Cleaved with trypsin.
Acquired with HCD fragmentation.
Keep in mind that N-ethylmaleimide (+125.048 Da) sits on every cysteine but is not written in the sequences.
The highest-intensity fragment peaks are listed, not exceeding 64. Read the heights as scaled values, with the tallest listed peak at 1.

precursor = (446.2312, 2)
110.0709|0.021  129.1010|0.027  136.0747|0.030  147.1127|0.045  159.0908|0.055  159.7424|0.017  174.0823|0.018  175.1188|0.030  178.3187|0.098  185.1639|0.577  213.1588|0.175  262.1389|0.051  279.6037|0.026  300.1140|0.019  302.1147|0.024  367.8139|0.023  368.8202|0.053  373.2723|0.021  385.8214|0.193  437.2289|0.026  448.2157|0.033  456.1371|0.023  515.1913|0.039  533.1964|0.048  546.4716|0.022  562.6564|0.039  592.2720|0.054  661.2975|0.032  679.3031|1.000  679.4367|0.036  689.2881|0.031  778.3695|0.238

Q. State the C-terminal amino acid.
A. K, lysine.

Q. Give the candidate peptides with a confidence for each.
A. IVSGSWDK
Estimated probability: 99%

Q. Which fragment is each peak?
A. y1-H2O (129.1010), y1 (147.1127), imm W (159.0908), a2 (185.1639), b2 (213.1588), y2 (262.1389), int WD (302.1147), prec-H2O 2+ (437.2289), y3 (448.2157), y5 (592.2720), y6-H2O (661.2975), y6 (679.3031), y7 (778.3695)

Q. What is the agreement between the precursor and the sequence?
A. We calculate m/z 446.2322, so the error is -2.2 ppm.

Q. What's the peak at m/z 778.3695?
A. Assignment for m/z 778.3695: y7, i.e. the last 7 residues (VSGSWDK), charge 1+.